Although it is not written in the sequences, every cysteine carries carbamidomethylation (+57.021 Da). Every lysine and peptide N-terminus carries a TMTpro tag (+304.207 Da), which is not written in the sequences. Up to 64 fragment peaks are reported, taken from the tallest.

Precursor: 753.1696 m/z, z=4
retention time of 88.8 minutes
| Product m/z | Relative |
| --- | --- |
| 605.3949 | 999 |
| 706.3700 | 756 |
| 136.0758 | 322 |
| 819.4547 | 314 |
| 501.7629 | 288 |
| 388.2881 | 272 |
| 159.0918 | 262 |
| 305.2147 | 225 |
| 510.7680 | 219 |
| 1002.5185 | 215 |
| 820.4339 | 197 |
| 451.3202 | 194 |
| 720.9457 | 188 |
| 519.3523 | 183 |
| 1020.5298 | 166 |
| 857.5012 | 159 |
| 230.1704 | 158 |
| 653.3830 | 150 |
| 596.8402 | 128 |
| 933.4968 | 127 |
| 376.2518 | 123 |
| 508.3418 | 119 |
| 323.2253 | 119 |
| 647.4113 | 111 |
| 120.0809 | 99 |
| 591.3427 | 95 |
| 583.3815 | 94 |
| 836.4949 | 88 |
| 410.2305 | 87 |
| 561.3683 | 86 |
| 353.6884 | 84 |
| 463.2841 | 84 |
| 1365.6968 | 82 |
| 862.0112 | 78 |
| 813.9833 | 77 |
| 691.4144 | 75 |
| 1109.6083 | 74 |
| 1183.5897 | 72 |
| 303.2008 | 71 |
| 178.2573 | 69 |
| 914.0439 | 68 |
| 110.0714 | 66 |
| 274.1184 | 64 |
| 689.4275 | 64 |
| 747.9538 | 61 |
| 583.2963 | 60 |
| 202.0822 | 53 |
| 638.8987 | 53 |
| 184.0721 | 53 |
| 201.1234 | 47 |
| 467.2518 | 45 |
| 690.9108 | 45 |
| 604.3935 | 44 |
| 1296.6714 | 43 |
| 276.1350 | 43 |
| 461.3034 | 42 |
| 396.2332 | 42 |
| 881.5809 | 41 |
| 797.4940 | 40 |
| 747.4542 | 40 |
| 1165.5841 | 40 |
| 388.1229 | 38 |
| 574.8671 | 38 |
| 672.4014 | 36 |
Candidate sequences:
#1 ASQDINSYLSWFQQKPGK: 99%
PTMs: only the fixed ones
Monoisotopic mass: 3008.6541 Da
Share of listed intensity explained: 69%
Measured neutral mass: 3008.649 Da
Ions assigned: 605.39 y3, 706.37 b4, 136.08 imm(Y), 819.45 b5, 159.09 imm(W), 305.21 whole tag, 1002.52 b7-H2O, 451.32 y1, 720.95 y7 2+, 519.35 y4 2+, 1020.53 b7, 857.50 y9 2+, 933.50 b6, 376.25 b1, 508.34 y2, 647.41 y6 2+, 120.08 imm(F), 591.34 b3, 583.38 y5 2+, 836.49 internal FQQK, 561.37 internal QK, 463.28 b2, 1365.70 b10-H2O, 813.98 y8 2+, 1183.59 b8, 303.20 y3 2+, 914.04 y10 2+, 274.12 internal SW, 689.43 internal QQK, 202.08 internal NS, 638.90 y6-NH3 2+, 184.07 internal NS-H2O, 201.12 internal LS, 1296.67 b9, 276.14 internal FQ, 1165.58 b8-H2O, 574.87 y5-NH3 2+

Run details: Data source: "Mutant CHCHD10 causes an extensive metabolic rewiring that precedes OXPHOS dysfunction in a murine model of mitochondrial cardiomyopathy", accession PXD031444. The sample derives from Mus musculus. Recorded for this sample: material: heart. Protease: trypsin. The fragmentation method was HCD, and the measurements were made on Orbitrap Fusion Lumos.